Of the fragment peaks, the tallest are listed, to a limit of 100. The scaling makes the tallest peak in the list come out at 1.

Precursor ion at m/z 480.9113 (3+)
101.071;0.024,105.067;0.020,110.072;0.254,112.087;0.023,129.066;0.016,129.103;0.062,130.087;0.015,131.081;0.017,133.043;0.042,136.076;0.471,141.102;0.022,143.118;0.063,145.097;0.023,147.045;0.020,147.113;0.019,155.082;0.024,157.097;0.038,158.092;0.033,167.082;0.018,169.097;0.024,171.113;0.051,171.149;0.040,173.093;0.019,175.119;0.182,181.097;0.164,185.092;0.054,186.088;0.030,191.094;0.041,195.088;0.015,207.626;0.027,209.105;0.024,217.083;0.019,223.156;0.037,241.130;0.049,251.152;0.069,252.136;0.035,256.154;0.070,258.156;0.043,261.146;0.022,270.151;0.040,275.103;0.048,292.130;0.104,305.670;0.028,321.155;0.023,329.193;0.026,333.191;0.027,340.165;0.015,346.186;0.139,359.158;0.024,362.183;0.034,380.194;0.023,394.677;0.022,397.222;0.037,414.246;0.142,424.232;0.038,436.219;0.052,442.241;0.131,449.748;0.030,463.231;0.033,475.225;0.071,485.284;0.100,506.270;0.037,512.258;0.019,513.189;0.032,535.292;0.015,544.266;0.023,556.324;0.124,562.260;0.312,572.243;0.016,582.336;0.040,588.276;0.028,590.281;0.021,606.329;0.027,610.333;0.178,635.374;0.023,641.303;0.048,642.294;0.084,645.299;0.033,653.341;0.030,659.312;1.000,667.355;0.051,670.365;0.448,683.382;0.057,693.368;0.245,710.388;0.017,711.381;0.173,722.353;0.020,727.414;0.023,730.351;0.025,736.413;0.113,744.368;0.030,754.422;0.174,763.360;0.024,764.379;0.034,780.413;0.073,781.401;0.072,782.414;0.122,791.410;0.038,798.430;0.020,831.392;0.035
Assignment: TRPSPATAPSEGNR, probability 0.99
PTMs: none; Chemical formula: C58H97N21O22; Calculated monoisotopic mass: 1439.7117 Da; Cleavages seen: 10 of 13; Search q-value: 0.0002; Species: Streptomyces rimosus; Order taken from the database: T1-R2, P3-S4, G12-N13
What each peak is:
- 659.312: y6
- 562.260: y5
- 693.368: b7-18
- 175.119: y1
- 610.333: b6
- 754.422: a8
- 711.381: b7
- 414.246: a4
- 346.186: y3
- 442.241: b4
- 782.414: b8
- 475.225: y4
- 683.382: a7
- 185.092: int PS
- 241.130: b2-17
- 641.303: y6-18
- 258.156: b2
- 582.336: a6
- 270.151: b5^2+
- 424.232: b4-18
- 157.097: int PS-28
- 831.392: y8
- 158.092: y1-17
- 305.670: b6^2+
- 730.351: y7
- 155.082: int AT-18
- 169.097: int PA
- 112.087: Imm-R-17
- 145.097: int AT-28
- 321.155: y6-18^2+
- 141.102: int PA-28
- 261.146: b5-18^2+
- 173.093: int AT
- 217.083: int SE
- 167.082: int PS-18

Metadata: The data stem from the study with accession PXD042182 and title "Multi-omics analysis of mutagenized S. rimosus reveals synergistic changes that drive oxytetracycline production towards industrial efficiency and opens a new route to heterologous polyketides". Origin (species): Streptomyces rimosus subsp. rimosus. Sample conditions: material: cells. Digestion of the proteins employed trypsin. MS used: Q Exactive HF. Charge deconvolution was applied to those fragments whose charge was readable.